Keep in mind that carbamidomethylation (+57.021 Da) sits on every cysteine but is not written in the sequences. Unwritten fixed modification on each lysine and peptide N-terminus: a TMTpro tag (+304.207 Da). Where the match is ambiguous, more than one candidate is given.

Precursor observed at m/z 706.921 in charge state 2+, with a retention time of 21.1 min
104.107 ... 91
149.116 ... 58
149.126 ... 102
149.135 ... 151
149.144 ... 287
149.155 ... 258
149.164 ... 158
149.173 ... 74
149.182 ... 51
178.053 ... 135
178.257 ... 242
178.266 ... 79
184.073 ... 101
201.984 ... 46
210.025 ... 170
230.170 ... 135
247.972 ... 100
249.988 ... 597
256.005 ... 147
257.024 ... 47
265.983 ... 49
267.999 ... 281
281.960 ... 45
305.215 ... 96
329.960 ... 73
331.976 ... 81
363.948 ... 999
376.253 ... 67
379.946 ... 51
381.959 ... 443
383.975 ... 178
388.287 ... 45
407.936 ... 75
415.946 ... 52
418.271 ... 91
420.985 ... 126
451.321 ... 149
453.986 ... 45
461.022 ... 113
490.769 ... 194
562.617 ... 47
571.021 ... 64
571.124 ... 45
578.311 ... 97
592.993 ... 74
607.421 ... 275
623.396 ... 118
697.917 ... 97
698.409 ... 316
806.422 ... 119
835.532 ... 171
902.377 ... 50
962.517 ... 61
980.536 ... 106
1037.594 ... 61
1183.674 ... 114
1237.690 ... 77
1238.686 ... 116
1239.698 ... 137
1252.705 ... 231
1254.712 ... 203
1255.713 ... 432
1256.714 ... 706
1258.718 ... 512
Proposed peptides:
1) ASDLDRK | good, 85%
Modified residues: only the fixed ones | Bonds covered: 4 of 6 | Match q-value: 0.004 | Species: Mus musculus | Residues the ladder does not order: S2-D3, L4-D5
Peak assignments: cleaved tag = 305.215, b1 = 376.253, y4++ = 418.271, y1 = 451.321, b3 = 578.311, y2 = 607.421, parent-H2O++ = 697.917, parent-NH3++ = 698.409, b5 = 806.422, y4 = 835.532, b6 = 962.517, y6 = 1037.594

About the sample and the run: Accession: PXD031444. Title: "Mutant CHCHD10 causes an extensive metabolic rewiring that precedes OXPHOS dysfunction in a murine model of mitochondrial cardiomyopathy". The sample is from Mus musculus. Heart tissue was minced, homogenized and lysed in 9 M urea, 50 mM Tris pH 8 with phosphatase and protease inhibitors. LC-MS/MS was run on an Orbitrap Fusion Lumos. Sample details: material: heart. Protease for the digest: trypsin. Setup: Orbitrap Fusion Lumos, HCD.